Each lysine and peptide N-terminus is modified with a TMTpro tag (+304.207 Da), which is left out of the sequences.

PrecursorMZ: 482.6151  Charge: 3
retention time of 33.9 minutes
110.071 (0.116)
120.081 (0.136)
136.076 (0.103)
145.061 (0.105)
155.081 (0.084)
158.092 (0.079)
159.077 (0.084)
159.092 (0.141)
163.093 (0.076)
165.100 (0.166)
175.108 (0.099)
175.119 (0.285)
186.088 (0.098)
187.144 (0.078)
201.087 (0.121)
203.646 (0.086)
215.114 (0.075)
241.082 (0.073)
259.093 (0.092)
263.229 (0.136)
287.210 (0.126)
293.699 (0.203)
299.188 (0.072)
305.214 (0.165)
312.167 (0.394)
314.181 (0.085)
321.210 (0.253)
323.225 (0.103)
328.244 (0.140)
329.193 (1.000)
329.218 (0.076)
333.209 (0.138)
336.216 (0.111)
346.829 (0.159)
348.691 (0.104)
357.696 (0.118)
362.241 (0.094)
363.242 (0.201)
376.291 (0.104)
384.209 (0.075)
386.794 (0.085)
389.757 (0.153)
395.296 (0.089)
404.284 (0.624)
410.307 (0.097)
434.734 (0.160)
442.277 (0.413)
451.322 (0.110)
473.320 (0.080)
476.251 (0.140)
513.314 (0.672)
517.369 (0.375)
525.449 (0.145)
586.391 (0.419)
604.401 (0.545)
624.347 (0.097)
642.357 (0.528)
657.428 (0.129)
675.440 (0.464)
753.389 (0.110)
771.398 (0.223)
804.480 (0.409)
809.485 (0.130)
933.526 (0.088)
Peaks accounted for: 155.08 is internal PG | 158.09 is y1-17 | 159.08 is internal SA | 165.10 is y3^2+ | 175.12 is y1 | 201.09 is internal AE | 215.11 is y2-17 | 241.08 is internal EE-18 | 259.09 is internal EE | 305.21 is cleaved tag | 312.17 is y3-17 | 329.19 is y3 | 376.29 is a1 | 404.28 is b1 | 442.28 is y4 | 513.31 is y5 | 517.37 is b2 | 586.39 is b3-18 | 604.40 is b3 | 624.35 is y6-18 | 642.36 is y6 | 657.43 is b4-18 | 675.44 is b4 | 753.39 is y7-18 | 771.40 is y7 | 804.48 is b5 | 933.53 is b6
Proposed sequence: VISAEEALPGR
Chance of being right: 99%
PTMs: only the fixed ones | Molecular formula: C57[13C]7H109N15[15N]2O20 | Calculated mass: 1444.8210 Da | Mass error: +1.7 ppm | Matched intensity: 64% | Bond coverage: 9 of 10 | Protein's organism: Mus musculus | Precursor neutral mass: 1444.823 Da | Order taken from the database: P9-G10

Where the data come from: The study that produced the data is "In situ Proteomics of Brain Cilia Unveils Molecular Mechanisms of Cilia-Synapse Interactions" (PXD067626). The origin of the sample is Mus musculus. Sample conditions: extract: streptavidin-enriched biotinylated proteins; fraction: fraction 4. The protease here was trypsin. Fragmentation type: HCD.